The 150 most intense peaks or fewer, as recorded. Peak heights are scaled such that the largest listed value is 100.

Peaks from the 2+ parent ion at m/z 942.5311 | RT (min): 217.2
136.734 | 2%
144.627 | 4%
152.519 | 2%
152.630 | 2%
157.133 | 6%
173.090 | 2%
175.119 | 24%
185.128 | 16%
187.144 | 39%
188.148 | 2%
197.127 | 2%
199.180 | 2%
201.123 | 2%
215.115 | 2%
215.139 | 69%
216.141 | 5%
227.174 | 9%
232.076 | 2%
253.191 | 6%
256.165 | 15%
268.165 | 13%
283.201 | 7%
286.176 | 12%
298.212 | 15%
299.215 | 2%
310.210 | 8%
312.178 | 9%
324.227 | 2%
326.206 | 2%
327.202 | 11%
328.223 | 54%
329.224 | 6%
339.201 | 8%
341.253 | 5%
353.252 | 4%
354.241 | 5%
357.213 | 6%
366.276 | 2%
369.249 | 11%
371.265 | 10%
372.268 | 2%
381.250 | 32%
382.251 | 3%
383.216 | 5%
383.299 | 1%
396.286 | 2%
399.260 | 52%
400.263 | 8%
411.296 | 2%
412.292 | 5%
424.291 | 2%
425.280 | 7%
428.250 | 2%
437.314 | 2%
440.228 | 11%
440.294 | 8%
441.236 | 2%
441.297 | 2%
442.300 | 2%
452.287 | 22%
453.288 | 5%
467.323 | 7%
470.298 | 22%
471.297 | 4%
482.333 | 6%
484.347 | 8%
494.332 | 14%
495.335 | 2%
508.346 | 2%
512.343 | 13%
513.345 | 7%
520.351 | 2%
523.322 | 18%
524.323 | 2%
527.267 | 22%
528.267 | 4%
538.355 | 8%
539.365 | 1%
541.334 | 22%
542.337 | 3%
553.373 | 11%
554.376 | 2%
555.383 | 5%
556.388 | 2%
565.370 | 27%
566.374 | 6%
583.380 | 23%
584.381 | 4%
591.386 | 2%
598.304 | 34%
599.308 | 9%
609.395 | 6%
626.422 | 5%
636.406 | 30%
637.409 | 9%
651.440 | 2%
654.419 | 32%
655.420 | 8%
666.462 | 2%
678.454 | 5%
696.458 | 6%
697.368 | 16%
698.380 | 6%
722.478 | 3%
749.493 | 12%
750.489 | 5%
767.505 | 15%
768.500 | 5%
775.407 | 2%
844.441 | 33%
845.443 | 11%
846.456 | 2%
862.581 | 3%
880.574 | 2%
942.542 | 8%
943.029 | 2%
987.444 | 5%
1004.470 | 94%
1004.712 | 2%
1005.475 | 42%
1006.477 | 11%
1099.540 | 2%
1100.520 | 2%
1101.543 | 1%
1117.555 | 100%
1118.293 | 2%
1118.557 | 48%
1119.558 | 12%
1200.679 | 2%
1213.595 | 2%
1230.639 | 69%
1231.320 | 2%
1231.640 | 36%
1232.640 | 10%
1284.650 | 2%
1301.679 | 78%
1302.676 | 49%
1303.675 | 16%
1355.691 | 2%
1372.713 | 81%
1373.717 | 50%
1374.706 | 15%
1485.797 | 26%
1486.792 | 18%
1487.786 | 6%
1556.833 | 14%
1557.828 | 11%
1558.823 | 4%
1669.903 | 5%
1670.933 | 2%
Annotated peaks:
| m/z | ion |
|---|---|
| 175.119 | y1+ +R |
| 312.178 | y2+ +H |
| 383.216 | y3+ +A |
| 527.267 | y5+ +SG |
| 598.304 | y6+ +A |
| 697.368 | y7+ +V |
| 844.441 | y8+ +F |
| 1004.470 | y9+ +C[+57.0215] |
| 1117.555 | y10+ +L |
| 1230.639 | y11+ +L |
| 1301.679 | y12+ +A |
| 1372.713 | y13+ +A |
| 1485.797 | y14+ +L |
| 1556.833 | y15+ +A |
| 1669.903 | y16+ +L |
| 215.139 | b2+ +TL |
| 328.223 | b3+ +L |
| 399.260 | b4+ +A |
| 512.343 | b5+ +L |
| 583.380 | b6+ +A |
| 654.419 | b7+ +A |
| 767.505 | b8+ +L |
| 987.444 | y9-NH3+ |
| 1099.540 | y10-H2O+ |
| 1100.520 | y10-NH3+ |
| 1284.650 | y12-NH3+ |
| 1355.691 | y13-NH3+ |
| 197.127 | b2-H2O+ |
| 310.210 | b3-H2O+ |
| 381.250 | b4-H2O+ |
| 494.332 | b5-H2O+ |
| 565.370 | b6-H2O+ |
| 636.406 | b7-H2O+ |
| 749.493 | b8-H2O+ |
| 862.581 | b9-H2O+ |
| 187.144 | a2+ |
| 371.265 | a4+ |
| 484.347 | a5+ |
| 555.383 | a6+ |
| 626.422 | a7+ |
| 157.133 | int. LA-CO |
| 185.128 | int. LA |
| 199.180 | int. LL-CO |
| 227.174 | int. LL |
| 256.165 | int. ALA |
| 298.212 | int. LLA |
| 327.202 | int. ALAA |
| 369.249 | int. LALA |
| 411.296 | int. LLAL |
| 188.148 | a2+ iso1 |
| 216.141 | b2+ iso1 |
| 299.215 | int. LLA iso1 |
| 329.224 | b3+ iso1 |
| 372.268 | a4+ iso1 |
| 382.251 | b4-H2O+ iso1 |
| 400.263 | b4+ iso1 |
| 495.335 | b5-H2O+ iso1 |
| 513.345 | b5+ iso1 |
| 528.267 | y5+ iso1 |
| 556.388 | a6+ iso1 |
| 566.374 | b6-H2O+ iso1 |
| 584.381 | b6+ iso1 |
| 599.308 | y6+ iso1 |
| 637.409 | b7-H2O+ iso1 |
| 655.420 | b7+ iso1 |
| 845.443 | y8+ iso1 |
| 1005.475 | y9+ iso1 |
| 1006.477 | y9+ iso2 |
| 1118.557 | y10+ iso1 |
| 1119.558 | y10+ iso2 |
| 1231.640 | y11+ iso1 |
| 1232.640 | y11+ iso2 |
| 1302.676 | y12+ iso1 |
| 1303.675 | y12+ iso2 |
| 1373.717 | y13+ iso1 |
| 1486.792 | y14+ iso1 |
| 1487.786 | y14+ iso2 |
| 1557.828 | y15+ iso1 |
| 1558.823 | y15+ iso2 |
Peptide call: TLLALAALLC[+57.0215]FVASGAHR (99%)
Calculated mass: 1883.0451 Da | Error: +1.3 ppm | Species: Taeniopygia guttata | Observed mass: 1883.048 Da

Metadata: The specimen is from Taeniopygia guttata. Experimental condition: run type: fraction series; extract: RIPA buffer protein extract, SDS-PAGE in-gel tryptic digest. enzyme=trypsin. The peptide ions were fragmented by HCD; the mass spectrometer was Q Exactive.